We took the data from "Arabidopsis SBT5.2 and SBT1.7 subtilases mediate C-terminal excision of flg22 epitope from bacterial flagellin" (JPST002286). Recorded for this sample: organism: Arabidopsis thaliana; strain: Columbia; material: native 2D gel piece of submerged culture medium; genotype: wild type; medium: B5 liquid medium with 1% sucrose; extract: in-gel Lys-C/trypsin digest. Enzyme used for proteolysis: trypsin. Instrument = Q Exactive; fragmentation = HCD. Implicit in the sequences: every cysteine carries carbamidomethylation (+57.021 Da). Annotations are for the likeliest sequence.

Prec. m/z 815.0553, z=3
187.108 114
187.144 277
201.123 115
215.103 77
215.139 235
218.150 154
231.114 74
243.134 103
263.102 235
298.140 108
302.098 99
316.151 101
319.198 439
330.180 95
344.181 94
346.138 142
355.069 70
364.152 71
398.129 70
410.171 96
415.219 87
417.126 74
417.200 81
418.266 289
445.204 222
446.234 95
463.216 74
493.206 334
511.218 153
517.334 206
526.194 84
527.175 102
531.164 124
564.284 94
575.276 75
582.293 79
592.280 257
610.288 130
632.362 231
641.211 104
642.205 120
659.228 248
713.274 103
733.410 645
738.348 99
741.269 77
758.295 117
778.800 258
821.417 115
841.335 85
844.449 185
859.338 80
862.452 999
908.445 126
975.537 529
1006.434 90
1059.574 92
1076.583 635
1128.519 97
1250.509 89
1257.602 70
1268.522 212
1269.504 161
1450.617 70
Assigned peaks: 218.150 = y_2, 319.198 = y_3, 418.266 = y_4, 517.334 = y_5, 632.362 = y_6, 733.410 = y_7, 862.452 = y_8, 975.537 = y_9, 1076.583 = y_10, 263.102 = b_2, 410.171 = b_3, 511.218 = b_4, 610.288 = b_5, 738.348 = b_6, 201.123 = y_2-NH3, 844.449 = y_8-H2O, 493.206 = b_4-H2O, 592.280 = b_5-H2O, 1006.434 = b_9-H2O, 1450.617 = b_13-H2O, 582.293 = a_5, 187.108 = internal DV-CO, 187.144 = internal TL-CO, 215.103 = internal DV, 215.139 = internal TL, 243.134 = internal LE, 298.140 = internal DVT-H2O, 302.098 = internal DGE, 316.151 = internal DVT, 344.181 = internal TLE, 346.138 = internal DFT-H2O, 364.152 = internal DFT, 415.219 = internal TDVV, 417.126 = internal DGED, 463.216 = internal DFTV
Sequence: FDFTVQNDGEDVTLETDVVTAK
Est. probability: 99%
Modified residues: none | Formula: C106H163N25O41 | Mass error: +0.1 ppm | Share of listed intensity explained: 70% | Bonds covered: 14 of 21 | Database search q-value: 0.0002 | Measured neutral mass: 2442.144 Da | Order not fixed by the main ion series: F1-D2, N7-V12, A21-K22
Probable second peptide in the scan: KADLLFVDSPVGAGYSFVEGNQK, charge 3, m/z 814.42; its peaks: 446.234 = y_4, 575.276 = y_5, 821.417 = y_7, 908.445 = y_8